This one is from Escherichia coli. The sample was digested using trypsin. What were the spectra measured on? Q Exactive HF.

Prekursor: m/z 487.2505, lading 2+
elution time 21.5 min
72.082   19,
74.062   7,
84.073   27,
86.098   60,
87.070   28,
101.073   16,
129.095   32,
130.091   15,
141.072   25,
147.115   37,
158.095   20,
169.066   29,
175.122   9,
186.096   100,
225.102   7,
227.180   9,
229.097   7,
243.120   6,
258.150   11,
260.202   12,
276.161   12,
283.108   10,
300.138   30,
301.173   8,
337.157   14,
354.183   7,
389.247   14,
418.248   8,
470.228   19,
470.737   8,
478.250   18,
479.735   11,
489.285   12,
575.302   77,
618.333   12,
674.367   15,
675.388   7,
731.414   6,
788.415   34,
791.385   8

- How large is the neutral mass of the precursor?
  Using (m/z − 1.00728) × 2, the mass is 972.486 Da.

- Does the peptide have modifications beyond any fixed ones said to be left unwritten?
  None to report.

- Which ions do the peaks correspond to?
  72.08 (imm V) | 86.10 (imm L/I) | 147.12 (y1+) | 158.10 (a2+) | 229.10 (NN internal) | 258.15 (y2-H2O+) | 276.16 (y2+) | 283.11 (b3-NH3+) | 300.14 (b3+) | 389.25 (y3+) | 478.25 (p-H2O++) | 575.30 (y5+) | 674.37 (y6+) | 788.42 (y7+)

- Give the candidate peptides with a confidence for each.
  ANNVGELEK (secure)